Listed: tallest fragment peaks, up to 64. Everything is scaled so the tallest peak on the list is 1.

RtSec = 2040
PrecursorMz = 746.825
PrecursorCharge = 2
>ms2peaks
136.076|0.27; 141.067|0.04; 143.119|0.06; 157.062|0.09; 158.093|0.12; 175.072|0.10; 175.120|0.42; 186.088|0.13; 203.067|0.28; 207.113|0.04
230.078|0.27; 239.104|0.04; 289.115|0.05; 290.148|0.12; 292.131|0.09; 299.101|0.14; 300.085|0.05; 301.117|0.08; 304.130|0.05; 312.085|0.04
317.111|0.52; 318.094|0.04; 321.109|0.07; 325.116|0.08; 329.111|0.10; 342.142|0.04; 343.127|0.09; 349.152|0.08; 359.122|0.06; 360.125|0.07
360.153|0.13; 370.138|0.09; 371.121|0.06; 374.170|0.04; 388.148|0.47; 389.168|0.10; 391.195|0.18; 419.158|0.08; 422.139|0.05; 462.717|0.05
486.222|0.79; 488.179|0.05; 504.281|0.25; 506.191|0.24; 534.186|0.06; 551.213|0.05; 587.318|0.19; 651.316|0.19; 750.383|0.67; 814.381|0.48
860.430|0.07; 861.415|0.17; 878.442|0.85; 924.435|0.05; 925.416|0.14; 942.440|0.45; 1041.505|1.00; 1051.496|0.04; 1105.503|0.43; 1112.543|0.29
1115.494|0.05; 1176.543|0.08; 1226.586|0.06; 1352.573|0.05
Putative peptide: SDNAYQYM(ox)LTDR
How sure: 99%
Also possible: none in contention
Mods: oxidation on M8
Elemental formula: C62H93N17O24S
Intensity explained: 78%
Bonds covered: 10 of 11
Measured neutral mass: 1491.635 Da
Order not shown by the fragments: S1-D2
Marked peaks:
  1041.505 y8-CH4SO
  878.442 y7-CH4SO
  750.383 y6-CH4SO
  317.111 b3
  814.381 y6
  388.148 b4
  942.440 y7
  1105.503 y8
  175.120 y1
  1112.543 y9-CH4SO
  203.067 b2
  230.078 int DN
  136.076 immonium Y
  504.281 y4
  651.316 y5
  587.318 y5-CH4SO
  391.195 y3
  299.101 b3-H2O
  925.416 y7-NH3
  186.088 int NA
  360.153 a4
  158.093 y1-NH3
  290.148 y2
  175.072 a2
  370.138 b4-H2O
  292.131 int YQ
  301.117 int DNA
  1176.543 y9
  349.152 int NAY
  1226.586 y10-CH4SO
  371.121 b4-NH3
  534.186 b5-NH3
  551.213 b5
  924.435 y7-H2O
  300.085 b3-NH3
  289.115 a3
  462.717 y7-H2O²⁺
  374.170 y3-NH3

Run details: Material from Homo sapiens was analysed. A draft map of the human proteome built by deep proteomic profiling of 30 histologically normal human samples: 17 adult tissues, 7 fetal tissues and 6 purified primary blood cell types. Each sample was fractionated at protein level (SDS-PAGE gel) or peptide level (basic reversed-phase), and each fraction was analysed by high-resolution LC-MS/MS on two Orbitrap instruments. The sample: clinical group: histologically normal; time: adult; material: heart; extract: basic reversed-phase peptide fractionation; method: basic reversed-phase fractionation, LTQ Orbitrap Velos; fraction: 19. The fragmentation method was HCD.